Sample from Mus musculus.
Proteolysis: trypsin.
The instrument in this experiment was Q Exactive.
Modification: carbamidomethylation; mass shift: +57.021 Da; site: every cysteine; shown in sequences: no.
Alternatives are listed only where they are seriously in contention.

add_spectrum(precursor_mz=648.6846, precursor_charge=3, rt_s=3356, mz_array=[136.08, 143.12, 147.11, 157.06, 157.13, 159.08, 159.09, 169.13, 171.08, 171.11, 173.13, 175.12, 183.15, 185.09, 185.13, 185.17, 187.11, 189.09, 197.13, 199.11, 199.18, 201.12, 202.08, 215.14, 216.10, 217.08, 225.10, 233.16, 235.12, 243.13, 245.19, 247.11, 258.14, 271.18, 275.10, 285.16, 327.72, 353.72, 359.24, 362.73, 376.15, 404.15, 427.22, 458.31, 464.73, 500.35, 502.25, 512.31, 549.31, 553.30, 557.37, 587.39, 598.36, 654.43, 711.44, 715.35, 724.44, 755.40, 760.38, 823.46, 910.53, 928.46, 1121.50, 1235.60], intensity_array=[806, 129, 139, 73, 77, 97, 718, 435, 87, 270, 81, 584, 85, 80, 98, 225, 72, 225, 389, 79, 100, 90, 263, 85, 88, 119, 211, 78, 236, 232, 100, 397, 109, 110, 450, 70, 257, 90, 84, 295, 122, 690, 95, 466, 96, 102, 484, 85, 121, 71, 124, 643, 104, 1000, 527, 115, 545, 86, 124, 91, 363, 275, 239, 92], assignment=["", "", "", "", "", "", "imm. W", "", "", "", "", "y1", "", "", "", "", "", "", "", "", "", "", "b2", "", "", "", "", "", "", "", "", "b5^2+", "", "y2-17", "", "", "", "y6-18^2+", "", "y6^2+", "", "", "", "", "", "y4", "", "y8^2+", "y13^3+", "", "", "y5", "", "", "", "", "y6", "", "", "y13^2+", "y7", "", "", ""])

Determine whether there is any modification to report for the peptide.
Nope.

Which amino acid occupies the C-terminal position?
It is arginine (R).

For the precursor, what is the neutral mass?
Result 1943.032 Da; calc: (m/z − 1.00728) × 3.

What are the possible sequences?
SNPHGIEWLWHSIVIR - very high